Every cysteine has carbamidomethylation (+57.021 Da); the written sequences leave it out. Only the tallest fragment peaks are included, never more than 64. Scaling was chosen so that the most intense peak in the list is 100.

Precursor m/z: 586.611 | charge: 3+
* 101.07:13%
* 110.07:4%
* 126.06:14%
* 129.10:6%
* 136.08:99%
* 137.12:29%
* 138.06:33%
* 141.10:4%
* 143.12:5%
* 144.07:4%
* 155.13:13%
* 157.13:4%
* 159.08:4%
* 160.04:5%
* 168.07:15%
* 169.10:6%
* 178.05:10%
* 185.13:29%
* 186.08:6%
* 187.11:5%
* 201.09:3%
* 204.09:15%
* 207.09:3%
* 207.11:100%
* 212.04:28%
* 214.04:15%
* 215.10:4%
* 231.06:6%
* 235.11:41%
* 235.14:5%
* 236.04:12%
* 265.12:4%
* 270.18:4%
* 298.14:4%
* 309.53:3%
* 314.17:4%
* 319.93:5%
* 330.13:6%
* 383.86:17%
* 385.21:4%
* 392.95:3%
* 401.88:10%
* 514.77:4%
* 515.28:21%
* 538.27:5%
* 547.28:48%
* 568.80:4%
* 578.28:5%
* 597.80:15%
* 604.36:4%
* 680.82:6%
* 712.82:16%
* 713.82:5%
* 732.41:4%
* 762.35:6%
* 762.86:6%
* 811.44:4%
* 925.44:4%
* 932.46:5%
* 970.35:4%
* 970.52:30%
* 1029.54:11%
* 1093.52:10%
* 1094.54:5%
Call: AYVDDTPAEQM[Oxidation]K[Label:13C(6)15N(2)]AER[Label:13C(6)15N(4)]
Chance of being right: 99%
Theoretical neutral mass: 1756.8057 Da; Intensity explained: 59%; Cleavages seen: 8 of 14
Peaks accounted for:
mz,ion
207.11,a(2)
136.08,imm Y
547.28,y(9)^2
235.11,b(2)
185.13,y(1)
515.28,y(9)-64^2
712.82,y(12)^2
597.80,y(10)^2
101.07,imm Q
1029.54,y(9)-64
1093.52,y(9)
330.13,int. VDD
762.86,y(13)^2 13C
231.06,int. DD
169.10,int. PA
762.35,y(13)^2
680.82,y(12)-64^2
187.11,int. VD-28
713.82,b(13)-18^2
538.27,y(9)-18^2
604.36,y(5)-64
298.14,int. PAE
385.21,y(3)
314.17,y(2)
732.41,y(6)-64
925.44,y(7)
215.10,int. VD
141.10,int. PA-28
201.09,int. AE

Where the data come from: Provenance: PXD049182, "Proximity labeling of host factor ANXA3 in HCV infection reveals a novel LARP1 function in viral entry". Recorded for this sample: organism: Homo sapiens; hepatitis C virus; strain: Huh7.5; material: cell lysate streptavidin pull-down; extract: biotinylated proteins, streptavidin enrichment, in-gel trypsin digest. Proteins were proteolysed with trypsin. Instrument used: Q Exactive. Fragmentation used: HCD.